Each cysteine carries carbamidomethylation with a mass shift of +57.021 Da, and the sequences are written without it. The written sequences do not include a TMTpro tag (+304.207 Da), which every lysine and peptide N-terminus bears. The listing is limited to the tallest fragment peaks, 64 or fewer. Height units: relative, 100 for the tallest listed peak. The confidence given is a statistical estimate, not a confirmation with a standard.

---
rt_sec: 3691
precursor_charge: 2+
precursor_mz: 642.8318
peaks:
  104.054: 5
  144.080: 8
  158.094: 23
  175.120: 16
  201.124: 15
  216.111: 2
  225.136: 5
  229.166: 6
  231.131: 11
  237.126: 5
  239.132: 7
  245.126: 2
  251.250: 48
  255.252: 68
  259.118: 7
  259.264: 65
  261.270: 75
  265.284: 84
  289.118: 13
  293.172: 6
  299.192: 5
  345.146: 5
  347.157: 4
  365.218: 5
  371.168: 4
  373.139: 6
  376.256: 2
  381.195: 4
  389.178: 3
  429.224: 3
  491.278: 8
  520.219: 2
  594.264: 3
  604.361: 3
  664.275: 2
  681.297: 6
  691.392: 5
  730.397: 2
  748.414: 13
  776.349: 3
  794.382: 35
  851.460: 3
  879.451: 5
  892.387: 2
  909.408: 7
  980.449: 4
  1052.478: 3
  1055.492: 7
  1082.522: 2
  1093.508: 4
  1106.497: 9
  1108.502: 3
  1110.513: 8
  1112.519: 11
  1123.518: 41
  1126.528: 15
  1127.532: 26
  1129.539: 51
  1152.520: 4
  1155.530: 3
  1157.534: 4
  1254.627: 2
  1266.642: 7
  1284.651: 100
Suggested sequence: ADLSGMSGSR, 99%
Chemical formula: C45[13C]7H90N14[15N]2O19S | Precursor mass error: +2.0 ppm | Backbone bonds with an ion: 7 of 9 | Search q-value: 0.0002 | From protein: Leukocyte elastase inhibitor (Serpinb1, G3GWX6) | Protein positions: 302-311 | Protein's organism: Cricetulus griseus
What each peak is: y1 at 175.120 | y6 at 594.264 | y7 at 681.297 | y8 at 794.382 | y9 at 909.408 | b2 at 491.278 | b3 at 604.361 | b4 at 691.392 | b5 at 748.414 | b6 at 879.451 | y1-NH3 at 158.094 | y2-NH3 at 245.126 | y4-NH3 at 389.178 | y5-NH3 at 520.219 | y7-NH3 at 664.275 | y9-NH3 at 892.387 | b5-H2O at 730.397 | a6 at 851.460 | precursor at 1284.651 | imm M at 104.054

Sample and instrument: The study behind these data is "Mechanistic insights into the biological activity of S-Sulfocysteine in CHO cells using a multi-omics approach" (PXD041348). This one is from Cricetulus griseus. Sample conditions: run type: fraction series; strain: CHO-K1 GS; material: cells; extract: tryptic peptides, high pH reversed-phase fraction; fraction: fraction 2. Proteins were proteolysed with trypsin. MS/MS acquired on timsTOF Pro.